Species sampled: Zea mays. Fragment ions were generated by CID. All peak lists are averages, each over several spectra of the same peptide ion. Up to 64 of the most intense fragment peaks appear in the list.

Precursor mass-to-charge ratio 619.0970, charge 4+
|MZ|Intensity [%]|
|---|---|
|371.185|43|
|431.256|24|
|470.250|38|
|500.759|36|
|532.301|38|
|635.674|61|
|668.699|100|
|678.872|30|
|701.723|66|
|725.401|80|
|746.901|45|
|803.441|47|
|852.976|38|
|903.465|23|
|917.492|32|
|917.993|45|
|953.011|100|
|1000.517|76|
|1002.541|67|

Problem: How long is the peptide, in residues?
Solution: It contains 24 residues.

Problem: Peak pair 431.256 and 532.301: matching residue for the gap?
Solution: Subtraction gives 101.045, which matches the residue mass of threonine (T) (101.048).

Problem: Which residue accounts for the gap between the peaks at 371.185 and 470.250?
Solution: The gap comes to 99.065. The residue that fits is valine (V), residue mass 99.068.

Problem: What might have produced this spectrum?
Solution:
- DALAVVAEVLHQVKPEEITGVAGK [0.99]

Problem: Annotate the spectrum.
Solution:
371.185	b4
431.256	y5
470.250	b5
500.759	y10²⁺
532.301	y6
635.674	y18³⁺
668.699	y19³⁺
701.723	y20³⁺
725.401	y21³⁺
746.901	y14²⁺
803.441	y15²⁺
852.976	y16²⁺
903.465	y9
917.492	y17²⁺
917.993	y17²⁺ 13C
953.011	y18²⁺
1000.517	y10
1002.541	y19²⁺

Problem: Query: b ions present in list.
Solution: b4 and b5.